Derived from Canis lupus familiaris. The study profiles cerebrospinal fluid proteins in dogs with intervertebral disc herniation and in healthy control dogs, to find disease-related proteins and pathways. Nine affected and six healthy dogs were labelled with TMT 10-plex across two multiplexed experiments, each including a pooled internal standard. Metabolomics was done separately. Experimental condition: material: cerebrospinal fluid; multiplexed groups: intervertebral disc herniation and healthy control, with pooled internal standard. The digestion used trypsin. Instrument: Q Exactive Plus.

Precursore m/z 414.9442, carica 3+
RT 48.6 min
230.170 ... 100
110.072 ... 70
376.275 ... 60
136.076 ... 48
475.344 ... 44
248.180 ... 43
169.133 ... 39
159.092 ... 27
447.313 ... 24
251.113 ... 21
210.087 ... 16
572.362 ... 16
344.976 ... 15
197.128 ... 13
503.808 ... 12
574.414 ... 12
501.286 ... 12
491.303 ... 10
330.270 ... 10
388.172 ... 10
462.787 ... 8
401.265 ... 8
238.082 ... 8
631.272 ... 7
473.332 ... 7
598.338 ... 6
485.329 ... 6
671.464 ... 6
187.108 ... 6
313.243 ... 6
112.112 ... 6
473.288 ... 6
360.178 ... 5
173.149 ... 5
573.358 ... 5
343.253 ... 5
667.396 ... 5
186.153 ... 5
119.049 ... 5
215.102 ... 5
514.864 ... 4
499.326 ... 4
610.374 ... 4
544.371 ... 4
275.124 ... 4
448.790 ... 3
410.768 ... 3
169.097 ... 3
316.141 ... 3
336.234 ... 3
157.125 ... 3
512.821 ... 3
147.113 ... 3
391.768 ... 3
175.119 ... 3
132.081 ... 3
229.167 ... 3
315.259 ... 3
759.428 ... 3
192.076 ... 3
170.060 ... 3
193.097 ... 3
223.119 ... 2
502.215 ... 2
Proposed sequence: VDK(+229.16)PVVK(+229.16) (prob. 98%)
Modified residues: a TMT 6/10/11-plex tag on K3 and a TMT 6/10/11-plex tag on K7
Formula: C52[13C]8H105N11[15N]2O14
Monoisotopic mass: 1241.8113 Da
Precursor error: -0.4 ppm
Share of listed intensity explained: 32%
Backbone bonds with an ion: 5 of 6
Neutral mass: 1241.811 Da
Residues whose order the peaks leave open: V1-D2
Interpreted peaks: 376.275 is y1 | 475.344 is y2 | 574.414 is y3 | 671.464 is y4 | 336.234 is y4^2 | 514.864 is y5^2 | 215.102 is b2 | 572.362 is b3 | 187.108 is a2 | 230.170 is whole tag